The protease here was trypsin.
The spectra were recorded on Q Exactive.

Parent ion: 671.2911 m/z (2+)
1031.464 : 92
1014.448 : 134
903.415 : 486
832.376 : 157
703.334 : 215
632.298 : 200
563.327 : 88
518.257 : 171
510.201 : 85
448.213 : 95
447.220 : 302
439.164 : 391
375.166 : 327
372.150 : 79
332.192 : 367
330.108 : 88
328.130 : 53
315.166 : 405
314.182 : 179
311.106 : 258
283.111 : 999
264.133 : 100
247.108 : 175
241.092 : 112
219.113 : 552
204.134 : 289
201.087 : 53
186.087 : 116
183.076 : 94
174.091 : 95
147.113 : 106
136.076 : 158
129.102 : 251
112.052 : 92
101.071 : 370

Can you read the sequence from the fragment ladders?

Charge 2+ and m/z 671.2911 put the neutral mass of the precursor at 1340.568 Da.

The y ions, taken from the C-terminus, build up from water plus a proton (19.018):
y1 147.113: +128.095 = K
y2 204.134: +57.021 = G
y3 332.192: +128.058 = Q
y4 447.220: +115.028 = D
y5 518.257: +71.037 = A
y6 632.298: +114.041 = N
y7 703.334: +71.036 = A
y8 832.376: +129.042 = E
y9 903.415: +71.039 = A
From: last y ion; to: whole peptide (MH+); difference: 438.16 = a gap, left open

Start at 1.007 (a proton) and follow the b series from the N-terminus:
b2 311.106: +310.099 = possibly M(+15.99) + Y (order not shown)
b3 439.164: +128.058 = Q
b4 510.201: +71.037 = A

So far the sequence reads <310.099>QAEANADQGK, with masses in place of the unread parts.

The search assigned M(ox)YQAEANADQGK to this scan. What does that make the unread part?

Gap 310.099 -> M(ox)Y (310.099)
Calculated mass 1340.567 Da; observed 1340.568 Da.

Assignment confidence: 99%
Fragment ions: 283.111 is a(2), 903.415 is y(9), 315.166 is y(3)-NH3, 439.164 is b(3), 101.071 is immonium Q, 332.192 is y(3), 375.166 is b(3)-CH4SO, 447.220 is y(4), 204.134 is y(2), 311.106 is b(2), 129.102 is y(1)-H2O, 703.334 is y(7), 632.298 is y(6), 314.182 is y(3)-H2O, 247.108 is b(2)-CH4SO, 518.257 is y(5), 136.076 is immonium Y, 832.376 is y(8), 1014.448 is y(10)-NH3, 186.087 is internal AN, 147.113 is y(1), 183.076 is internal AE-H2O, 510.201 is b(4), 372.150 is internal ANAD, 201.087 is internal AE